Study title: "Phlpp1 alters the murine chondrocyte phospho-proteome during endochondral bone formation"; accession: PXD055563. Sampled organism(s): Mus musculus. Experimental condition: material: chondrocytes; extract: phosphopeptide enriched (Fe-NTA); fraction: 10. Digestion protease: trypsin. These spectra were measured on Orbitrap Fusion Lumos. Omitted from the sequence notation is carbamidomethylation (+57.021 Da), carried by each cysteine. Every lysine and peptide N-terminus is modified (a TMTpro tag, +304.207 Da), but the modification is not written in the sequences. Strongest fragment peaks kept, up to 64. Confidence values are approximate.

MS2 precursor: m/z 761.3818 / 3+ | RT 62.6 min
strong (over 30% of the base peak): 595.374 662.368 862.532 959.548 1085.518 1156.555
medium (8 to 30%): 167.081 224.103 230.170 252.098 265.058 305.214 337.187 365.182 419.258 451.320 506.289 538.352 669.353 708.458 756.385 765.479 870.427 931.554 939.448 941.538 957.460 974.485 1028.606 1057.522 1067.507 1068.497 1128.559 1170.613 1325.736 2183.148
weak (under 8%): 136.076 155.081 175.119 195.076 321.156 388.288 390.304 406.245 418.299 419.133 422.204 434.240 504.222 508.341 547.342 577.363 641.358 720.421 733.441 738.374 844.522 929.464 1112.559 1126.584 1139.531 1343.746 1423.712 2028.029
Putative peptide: NSYSNSQAPS(+79.97)PGLGSK - 0.99
Modified residues: phosphorylation on S10
Chemical formula: C82[13C]14H155N22[15N]4O35P
Monoisotopic mass: 2281.1237 Da
Precursor error: -0.1 ppm
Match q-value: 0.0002
From protein: AF4/FMR2 family member 4 (Aff4, Q9ESC8)
Species: Mus musculus
Observed mass: 2281.124 Da
Matched peaks:
451.32	y1
538.35	y2
595.37	y3
708.46	y4
765.48	y5
862.53	y6
1126.58	y8
419.26	b1
506.29	b2
669.35	b3
756.39	b4
870.43	b5
957.46	b6
1085.52	b7
1156.56	b8
577.36	y3-H2O
844.52	y6-H2O
931.55	y7-H3PO4
1028.61	y8-H3PO4
738.37	b4-H2O
939.45	b6-H2O
1067.51	b7-H2O
1068.50	b7-NH3
1139.53	b8-NH3
641.36	a3
929.46	a6
1057.52	a7
1128.56	a8
155.08	int PG
265.06	int PS(+79.97)
419.13	int PS(+79.97)PG
136.08	imm. Y
305.21	intact tag